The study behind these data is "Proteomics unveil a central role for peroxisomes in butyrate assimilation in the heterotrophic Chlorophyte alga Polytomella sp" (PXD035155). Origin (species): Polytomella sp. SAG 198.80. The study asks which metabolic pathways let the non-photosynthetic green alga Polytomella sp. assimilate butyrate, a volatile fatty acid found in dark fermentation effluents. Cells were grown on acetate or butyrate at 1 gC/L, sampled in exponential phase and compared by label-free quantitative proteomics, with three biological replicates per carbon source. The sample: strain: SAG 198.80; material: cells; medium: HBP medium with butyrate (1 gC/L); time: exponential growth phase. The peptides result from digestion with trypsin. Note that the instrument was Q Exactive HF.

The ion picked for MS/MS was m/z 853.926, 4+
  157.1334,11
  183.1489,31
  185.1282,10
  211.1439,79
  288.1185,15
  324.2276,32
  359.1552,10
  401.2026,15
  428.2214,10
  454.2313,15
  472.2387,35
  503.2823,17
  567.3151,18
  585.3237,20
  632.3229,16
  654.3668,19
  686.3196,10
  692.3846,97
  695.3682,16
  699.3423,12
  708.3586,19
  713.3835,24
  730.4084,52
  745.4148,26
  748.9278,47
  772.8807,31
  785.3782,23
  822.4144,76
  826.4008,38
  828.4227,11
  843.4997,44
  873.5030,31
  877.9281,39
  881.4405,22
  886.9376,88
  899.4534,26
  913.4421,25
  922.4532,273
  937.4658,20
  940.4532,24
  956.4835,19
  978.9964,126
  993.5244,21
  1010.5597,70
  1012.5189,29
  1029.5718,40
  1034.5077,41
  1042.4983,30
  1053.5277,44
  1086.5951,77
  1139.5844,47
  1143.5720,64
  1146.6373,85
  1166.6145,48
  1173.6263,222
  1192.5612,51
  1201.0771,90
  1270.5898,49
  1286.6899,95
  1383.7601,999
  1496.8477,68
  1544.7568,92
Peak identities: 922.4532 y15²⁺; 978.9964 y16²⁺; 1544.7568 y12; 1201.0771 y20²⁺; 886.9376 y14²⁺; 822.4144 y13²⁺; 1010.5597 y8; 1143.5720 y19²⁺; 1192.5612 y20-NH3²⁺; 1270.5898 b22²⁺; 1034.5077 y17-NH3²⁺; 877.9281 y14-H2O²⁺; 472.2387 b5; 772.8807 y12²⁺; 873.5030 y7; 745.4148 y6; 899.4534 b8; 913.4421 y15-H2O²⁺; 713.3835 b7; 585.3237 b6; 708.3586 y11²⁺; 567.3151 b6-H2O; 503.2823 y4; 695.3682 b7-H2O; 632.3229 y5; 454.2313 b5-H2O; 288.1185 TDA internal; 401.2026 b4; 157.1334 a2; 185.1282 b2
Best candidate: ALTDAIQWLDSNQLAEVEEFEHKLEEVQK 99%
Elemental formula: C151H234N38O52 | Share of listed intensity explained: 37% | Order not shown by the fragments: A1-L2, T3-D4, S11-Q13, E19-E21, E26-K29